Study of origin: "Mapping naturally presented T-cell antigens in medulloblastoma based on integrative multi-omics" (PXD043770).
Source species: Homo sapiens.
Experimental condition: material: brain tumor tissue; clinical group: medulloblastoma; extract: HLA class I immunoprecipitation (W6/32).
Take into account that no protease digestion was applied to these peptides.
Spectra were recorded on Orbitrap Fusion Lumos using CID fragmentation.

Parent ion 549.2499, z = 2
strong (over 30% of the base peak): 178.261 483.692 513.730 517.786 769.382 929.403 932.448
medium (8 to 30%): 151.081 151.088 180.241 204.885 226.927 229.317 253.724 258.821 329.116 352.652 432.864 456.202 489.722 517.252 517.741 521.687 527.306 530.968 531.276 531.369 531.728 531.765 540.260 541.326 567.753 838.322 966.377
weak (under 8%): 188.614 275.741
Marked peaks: 151.088 (b2-H2O); 329.116 (y2); 456.202 (y7-H2O++); 513.730 (y8++); 517.252 (precursor-CH4SO++); 769.382 (b7); 929.403 (y7); 932.448 (b8)
Peptide matches:
#1 APSEERVYM[Oxidation] [firm]
Modified residues: oxidation on M9
Molecular formula: C46H72N12O17S
Theoretical neutral mass: 1096.4859 Da
Precursor error: -0.6 ppm
Explained intensity: 34%
Cleavages seen: 4 of 8
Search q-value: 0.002
Source protein: Renin receptor (ATP6AP2, O75787)
Precursor neutral mass: 1096.485 Da